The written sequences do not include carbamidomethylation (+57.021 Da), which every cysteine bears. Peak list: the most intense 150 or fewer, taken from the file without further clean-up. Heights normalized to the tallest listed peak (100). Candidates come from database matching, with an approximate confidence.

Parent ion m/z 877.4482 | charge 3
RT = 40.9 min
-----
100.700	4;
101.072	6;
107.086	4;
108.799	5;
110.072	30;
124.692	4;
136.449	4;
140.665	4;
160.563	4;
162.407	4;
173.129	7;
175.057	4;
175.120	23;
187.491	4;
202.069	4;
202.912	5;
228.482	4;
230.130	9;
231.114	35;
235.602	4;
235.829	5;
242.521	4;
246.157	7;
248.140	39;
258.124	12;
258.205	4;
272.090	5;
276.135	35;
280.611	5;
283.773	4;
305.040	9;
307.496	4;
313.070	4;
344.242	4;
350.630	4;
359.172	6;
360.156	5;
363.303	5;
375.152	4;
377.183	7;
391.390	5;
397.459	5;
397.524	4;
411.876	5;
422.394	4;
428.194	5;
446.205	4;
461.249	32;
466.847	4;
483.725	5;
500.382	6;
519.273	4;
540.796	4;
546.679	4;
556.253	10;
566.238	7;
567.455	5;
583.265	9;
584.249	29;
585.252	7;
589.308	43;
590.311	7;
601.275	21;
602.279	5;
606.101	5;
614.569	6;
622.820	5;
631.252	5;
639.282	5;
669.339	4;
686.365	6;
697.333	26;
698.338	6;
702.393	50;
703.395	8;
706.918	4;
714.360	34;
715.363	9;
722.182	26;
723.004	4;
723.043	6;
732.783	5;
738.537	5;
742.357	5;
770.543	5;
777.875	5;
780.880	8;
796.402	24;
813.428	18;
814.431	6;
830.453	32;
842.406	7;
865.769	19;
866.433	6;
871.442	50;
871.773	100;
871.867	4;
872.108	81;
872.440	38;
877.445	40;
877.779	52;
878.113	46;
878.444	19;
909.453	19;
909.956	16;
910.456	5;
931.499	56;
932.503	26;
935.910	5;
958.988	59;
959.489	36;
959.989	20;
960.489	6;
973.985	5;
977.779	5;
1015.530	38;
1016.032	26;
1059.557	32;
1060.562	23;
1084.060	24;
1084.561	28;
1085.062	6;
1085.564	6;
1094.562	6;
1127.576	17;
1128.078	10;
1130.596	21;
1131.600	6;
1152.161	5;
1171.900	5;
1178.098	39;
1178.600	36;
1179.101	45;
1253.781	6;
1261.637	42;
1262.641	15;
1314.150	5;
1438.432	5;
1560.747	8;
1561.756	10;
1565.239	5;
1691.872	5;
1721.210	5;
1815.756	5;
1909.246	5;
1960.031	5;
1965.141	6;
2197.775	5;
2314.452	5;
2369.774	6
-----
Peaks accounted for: 175.120 y1, 246.157 y2, 461.249 y4, 589.308 y5, 702.393 y6, 830.453 y7, 931.499 y8, 1059.557 y9, 1130.596 y10, 1261.637 y11, 1560.747 y14, 780.880 y14^2, 909.453 y16^2, 958.988 y17^2, 1015.530 y18^2, 1084.060 y19^2, 1127.576 y20^2, 1178.098 y21^2, 276.135 b2, 377.183 b3, 601.275 b5, 714.360 b6, 813.428 b7, 258.124 b2-H2O, 359.172 b3-H2O, 360.156 b3-NH3, 446.205 b4-H2O, 583.265 b5-H2O, 584.249 b5-NH3, 697.333 b6-NH3, 796.402 b7-NH3, 742.357 b13-NH3^2, 777.875 b14-NH3^2, 101.072 a1, 248.140 a2, 686.365 a6, 871.442 parent-H2O^3, 871.773 parent-NH3^3, 877.445 parent^3, 110.072 immonium H, 585.252 b5-NH3+i, 590.311 y5+i, 602.279 b5+i, 698.338 b6-NH3+i, 703.395 y6+i, 715.363 b6+i, 814.431 b7+i, 872.108 parent-NH3^3+i, 872.440 parent-NH3^3+2i, 877.779 parent^3+i, 878.113 parent^3+2i, 878.444 parent^3+3i, 909.956 y16^2+i, 910.456 y16^2+2i, 932.503 y8+i, 959.489 y17^2+i, 959.989 y17^2+2i, 960.489 y17^2+3i, 1016.032 y18^2+i, 1060.562 y9+i, 1084.561 y19^2+i, 1085.062 y19^2+2i, 1085.564 y19^2+3i, 1128.078 y20^2+i, 1131.600 y10+i, 1178.600 y21^2+i, 1179.101 y21^2+2i, 1262.641 y11+i, 1561.756 y14+i
Proposed sequence: QFTSHLVTRPSDMAQTQLQSQAR, 99%
Modifications: none
Formula: C110H180N36O37S
Error: +7.5 ppm
Explained intensity: 78%
Bonds covered: 17 of 22
Species: Homo sapiens
Precursor neutral mass: 2629.323 Da

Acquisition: Organism of origin: Homo sapiens. Conditions of this sample: strain: U2OS; material: cells; method: Q Exactive HF; fraction: F4. Digested with trypsin. Fragmentation | HCD.